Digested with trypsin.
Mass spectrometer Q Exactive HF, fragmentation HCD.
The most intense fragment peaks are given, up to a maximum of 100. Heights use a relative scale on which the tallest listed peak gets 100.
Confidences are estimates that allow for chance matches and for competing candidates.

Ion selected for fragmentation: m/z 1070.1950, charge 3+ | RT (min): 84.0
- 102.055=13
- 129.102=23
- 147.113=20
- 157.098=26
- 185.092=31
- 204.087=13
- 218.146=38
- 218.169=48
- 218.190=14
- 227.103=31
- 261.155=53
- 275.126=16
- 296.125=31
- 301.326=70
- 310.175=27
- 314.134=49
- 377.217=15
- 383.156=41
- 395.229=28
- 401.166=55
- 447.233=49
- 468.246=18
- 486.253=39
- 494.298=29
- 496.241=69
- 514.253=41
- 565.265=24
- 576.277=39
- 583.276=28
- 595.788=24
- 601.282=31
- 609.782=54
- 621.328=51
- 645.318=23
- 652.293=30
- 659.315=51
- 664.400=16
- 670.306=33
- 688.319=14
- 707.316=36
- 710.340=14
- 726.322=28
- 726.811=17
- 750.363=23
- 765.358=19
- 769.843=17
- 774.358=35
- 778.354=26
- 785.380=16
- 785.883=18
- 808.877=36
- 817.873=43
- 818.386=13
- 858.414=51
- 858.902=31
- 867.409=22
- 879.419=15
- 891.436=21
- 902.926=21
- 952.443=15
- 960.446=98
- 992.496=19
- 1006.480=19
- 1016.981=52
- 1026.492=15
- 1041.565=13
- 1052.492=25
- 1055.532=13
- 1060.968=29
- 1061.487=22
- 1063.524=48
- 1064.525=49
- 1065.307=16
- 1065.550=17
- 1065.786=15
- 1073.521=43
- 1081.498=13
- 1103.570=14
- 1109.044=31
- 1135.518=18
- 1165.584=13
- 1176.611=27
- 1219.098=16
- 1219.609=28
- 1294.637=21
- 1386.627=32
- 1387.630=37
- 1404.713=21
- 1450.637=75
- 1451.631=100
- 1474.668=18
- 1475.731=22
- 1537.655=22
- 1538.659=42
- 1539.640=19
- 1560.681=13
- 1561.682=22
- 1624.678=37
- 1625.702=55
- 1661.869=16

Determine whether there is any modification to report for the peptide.
Negative.

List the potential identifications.
VTQREHSNEHVTESVADLLALEEPVDYK
Chance of being right: 0.99

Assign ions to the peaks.
  147.113 y1
  310.175 y2
  621.328 y5
  750.363 y6
  992.496 y8
  1063.524 y9
  1176.611 y10
  1404.713 y12
  1661.869 y15
  1064.525 y19(2+)
  952.443 b8
  1081.498 b9
  609.782 b10(2+)
  659.315 b11(2+)
  774.358 b13(2+)
  817.873 b14(2+)
  867.409 b15(2+)
  902.926 b16(2+)
  960.446 b17(2+)
  1016.981 b18(2+)
  1073.521 b19(2+)
  1109.044 b20(2+)
  1165.584 b21(2+)
  1294.637 b23(2+)
  129.102 y1-H2O
  1055.532 y19-H2O(2+)
  765.358 b13-H2O(2+)
  808.877 b14-H2O(2+)
  858.414 b15-H2O(2+)
  858.902 b15-NH3(2+)
  102.055 imm(E)